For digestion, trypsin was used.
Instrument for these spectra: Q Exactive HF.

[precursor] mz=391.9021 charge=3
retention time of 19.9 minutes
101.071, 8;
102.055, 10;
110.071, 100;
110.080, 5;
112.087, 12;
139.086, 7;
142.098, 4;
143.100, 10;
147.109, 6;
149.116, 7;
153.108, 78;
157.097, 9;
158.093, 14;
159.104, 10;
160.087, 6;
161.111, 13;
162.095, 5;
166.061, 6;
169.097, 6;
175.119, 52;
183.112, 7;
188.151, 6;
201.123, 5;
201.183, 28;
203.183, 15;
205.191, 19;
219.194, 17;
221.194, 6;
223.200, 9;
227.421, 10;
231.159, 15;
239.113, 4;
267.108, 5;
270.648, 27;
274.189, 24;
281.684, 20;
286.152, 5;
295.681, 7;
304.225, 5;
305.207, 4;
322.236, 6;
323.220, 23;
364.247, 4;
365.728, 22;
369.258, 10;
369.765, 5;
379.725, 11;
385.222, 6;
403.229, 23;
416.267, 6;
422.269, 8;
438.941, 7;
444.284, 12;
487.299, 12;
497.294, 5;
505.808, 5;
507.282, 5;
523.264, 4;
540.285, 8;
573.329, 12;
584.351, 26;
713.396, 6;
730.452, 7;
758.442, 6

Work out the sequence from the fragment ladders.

The precursor ion at m/z 391.9021 carries charge 3+, so its neutral mass is 1172.684 Da.

y series, read from the C-terminus, beginning at water plus a proton (19.018):
y1 175.119: +156.101 = R
y3 416.267: +241.148 = perhaps L/I + Q (order unknown)
y4 487.299: +71.032 = A
y5 584.351: +97.052 = P
y6 713.396: +129.045 = E
End of the y ladder to MH+: 460.30 = R with the terminal +304.21

These singly charged ions give only part of the sequence: [+304.2054]-REPA[241.148]R.

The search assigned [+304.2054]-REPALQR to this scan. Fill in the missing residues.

LQ accounts for the 241.148 gap (calc. 241.143).
Total: 1172.693 Da calculated, 1172.684 Da from the precursor.

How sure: very strong, 98%
Peak labels: 175.119 (y1+); 584.351 (y5+); 231.159 (b1++); 158.093 (y1-NH3+); 487.299 (y4+); 112.087 (R-NH3 immonium); 573.329 (b2-NH3+); 379.725 (b4++); 102.055 (E immonium); 101.071 (Q immonium); 295.681 (b2++); 730.452 (a4+); 416.267 (y3+); 758.442 (b4+); 713.396 (y6+); 286.152 (y2-NH3+)